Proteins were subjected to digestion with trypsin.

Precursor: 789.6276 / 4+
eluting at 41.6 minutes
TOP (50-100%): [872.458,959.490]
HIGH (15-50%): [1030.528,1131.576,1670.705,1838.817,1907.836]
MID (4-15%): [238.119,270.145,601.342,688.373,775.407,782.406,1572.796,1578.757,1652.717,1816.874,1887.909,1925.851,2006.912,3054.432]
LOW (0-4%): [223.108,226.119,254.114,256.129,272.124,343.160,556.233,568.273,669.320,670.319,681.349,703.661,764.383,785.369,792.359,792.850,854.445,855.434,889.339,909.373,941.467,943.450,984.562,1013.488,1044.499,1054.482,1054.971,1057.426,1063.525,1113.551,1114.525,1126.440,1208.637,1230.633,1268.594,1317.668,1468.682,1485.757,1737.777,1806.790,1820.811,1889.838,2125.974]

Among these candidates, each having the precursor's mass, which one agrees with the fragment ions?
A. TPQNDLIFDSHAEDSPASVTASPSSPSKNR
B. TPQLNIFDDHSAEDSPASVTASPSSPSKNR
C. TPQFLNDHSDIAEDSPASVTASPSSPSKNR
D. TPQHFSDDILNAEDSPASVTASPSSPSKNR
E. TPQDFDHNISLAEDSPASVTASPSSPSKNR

A fits best. Matching b and y ions: 26 for A, 23 for B, 22 for C, 22 for D and 23 for E.

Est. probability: 99%
What each peak is: 226.119 int. PQ, 238.119 int. SPA-H2O, 254.114 int. SPS-H2O, 256.129 int. SPA, 272.124 int. SPS, 343.160 int. NDL, 556.233 b5, 568.273 int. PQNDL, 601.342 y5, 669.320 b6, 670.319 b12 2+, 688.373 y6, 764.383 b7-H2O, 775.407 y7, 782.406 b7, 785.369 precursor-NH3 4+, 792.359 b14 2+, 854.445 y8-H2O, 855.434 y8-NH3, 872.458 y8, 941.467 y9-H2O, 959.490 y9, 1013.488 y10-NH3, 1030.528 y10, 1044.499 b9, 1054.482 b20-H2O 2+, 1054.971 b20-NH3 2+, 1113.551 y11-H2O, 1131.576 y11, 1230.633 y12, 1268.594 b11, 1317.668 y13, 1468.682 b13, 1485.757 y15, 1572.796 y16, 1652.717 b15-H2O, 1670.705 b15, 1816.874 y18, 1820.811 b17-H2O, 1838.817 b17, 1887.909 y19, 1907.836 b18-H2O, 1925.851 b18, 2006.912 b19-H2O, 2125.974 b20, 3054.432 y29